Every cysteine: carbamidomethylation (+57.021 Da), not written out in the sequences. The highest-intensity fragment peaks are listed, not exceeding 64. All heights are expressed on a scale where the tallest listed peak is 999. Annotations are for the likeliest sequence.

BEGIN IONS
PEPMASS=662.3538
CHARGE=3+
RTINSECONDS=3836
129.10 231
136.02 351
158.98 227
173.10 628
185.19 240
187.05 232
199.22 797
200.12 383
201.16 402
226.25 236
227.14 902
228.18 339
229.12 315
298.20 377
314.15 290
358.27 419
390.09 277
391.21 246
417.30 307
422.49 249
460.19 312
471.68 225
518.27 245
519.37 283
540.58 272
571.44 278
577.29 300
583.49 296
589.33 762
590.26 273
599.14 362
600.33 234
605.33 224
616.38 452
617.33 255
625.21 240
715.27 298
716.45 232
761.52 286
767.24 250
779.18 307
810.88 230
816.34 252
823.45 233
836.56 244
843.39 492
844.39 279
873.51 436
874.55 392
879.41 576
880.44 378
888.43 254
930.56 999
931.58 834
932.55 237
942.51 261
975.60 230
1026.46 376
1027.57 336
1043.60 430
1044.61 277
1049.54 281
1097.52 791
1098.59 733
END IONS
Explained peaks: -
Candidate peptides: no peptide assigned
Measured neutral mass: 1984.040 Da

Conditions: Digested with trypsin. Instrument: Orbitrap Fusion, HCD. Low-resolution MS/MS; allow 0.5 m/z on fragment masses.